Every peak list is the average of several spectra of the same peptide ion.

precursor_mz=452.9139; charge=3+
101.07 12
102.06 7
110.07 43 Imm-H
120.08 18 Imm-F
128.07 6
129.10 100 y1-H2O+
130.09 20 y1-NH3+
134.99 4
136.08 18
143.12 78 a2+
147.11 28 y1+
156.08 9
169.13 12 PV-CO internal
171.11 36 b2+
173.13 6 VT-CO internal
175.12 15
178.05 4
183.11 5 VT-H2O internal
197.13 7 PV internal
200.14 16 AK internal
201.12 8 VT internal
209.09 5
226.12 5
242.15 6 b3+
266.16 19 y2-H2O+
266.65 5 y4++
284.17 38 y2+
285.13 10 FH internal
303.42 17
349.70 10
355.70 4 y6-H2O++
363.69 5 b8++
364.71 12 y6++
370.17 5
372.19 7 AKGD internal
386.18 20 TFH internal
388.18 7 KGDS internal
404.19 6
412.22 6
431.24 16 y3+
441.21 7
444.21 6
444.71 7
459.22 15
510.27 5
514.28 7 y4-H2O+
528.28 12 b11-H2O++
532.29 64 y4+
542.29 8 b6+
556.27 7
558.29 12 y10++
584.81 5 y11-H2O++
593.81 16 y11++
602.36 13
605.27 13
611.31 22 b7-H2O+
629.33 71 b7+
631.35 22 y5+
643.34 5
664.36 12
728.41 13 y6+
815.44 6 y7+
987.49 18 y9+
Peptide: AVAKGDSPVTFHK
Assignment confidence: 99%
Runners-up: none
Modifications: none | Formula: C61H97N17O18 | Calculated mass: 1355.7197 Da | Matched intensity: 79% | Cleavages seen: 10 of 12

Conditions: Organism(s): Escherichia coli. The method of fragmentation was HCD.